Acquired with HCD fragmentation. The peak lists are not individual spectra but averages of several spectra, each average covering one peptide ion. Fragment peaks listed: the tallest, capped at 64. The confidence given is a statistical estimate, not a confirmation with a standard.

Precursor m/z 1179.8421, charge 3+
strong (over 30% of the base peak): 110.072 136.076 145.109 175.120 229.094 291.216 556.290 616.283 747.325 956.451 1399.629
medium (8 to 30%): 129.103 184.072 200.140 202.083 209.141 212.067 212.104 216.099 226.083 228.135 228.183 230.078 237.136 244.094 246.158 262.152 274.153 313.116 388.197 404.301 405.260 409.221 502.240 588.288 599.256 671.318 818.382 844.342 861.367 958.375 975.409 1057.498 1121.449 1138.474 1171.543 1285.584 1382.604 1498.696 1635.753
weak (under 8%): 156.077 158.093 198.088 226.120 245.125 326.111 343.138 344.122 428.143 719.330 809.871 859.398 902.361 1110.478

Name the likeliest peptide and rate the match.
  [+144.1021]-ENNNMNNYGYDDNTVHVNNNTPSTDFFSR (99%)

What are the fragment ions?
110.072: Imm-H, 136.076: Imm-Y, 145.109: intact tag, 158.093: y1-NH3, 175.120: y1, 198.088: int(NT-H2O), 202.083: int(DN-CO), 209.141: int(VH-CO), 216.099: int(NT), 229.094: int(NN), 230.078: int(DN), 237.136: int(VH), 245.125: y2-NH3, 246.158: a1, 262.152: y2, 274.153: b1, 343.138: int(NNN), 388.197: b2, 409.221: y3, 502.240: b3, 556.290: y4, 588.288: a4, 599.256: b4-NH3, 616.283: b4, 671.318: y5, 719.330: a5, 747.325: b5, 809.871: y14-NH3²⁺, 818.382: y14²⁺, 844.342: b6-NH3, 859.398: y7, 861.367: b6, 956.451: y8, 958.375: b7-NH3, 975.409: b7, 1057.498: y9, 1110.478: a8, 1121.449: b8-NH3, 1138.474: b8, 1171.543: y10, 1285.584: y11, 1382.604: y12-NH3, 1399.629: y12, 1498.696: y13, 1635.753: y14

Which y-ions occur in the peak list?
y1, y2, y3, y4, y5, y7, y8, y9, y10, y11, y12, y13 and y14.

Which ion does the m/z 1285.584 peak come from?
At m/z 1285.584 the ion is y11, which denotes the last 11 residues (NNTPSTDFFSR), charge 1+.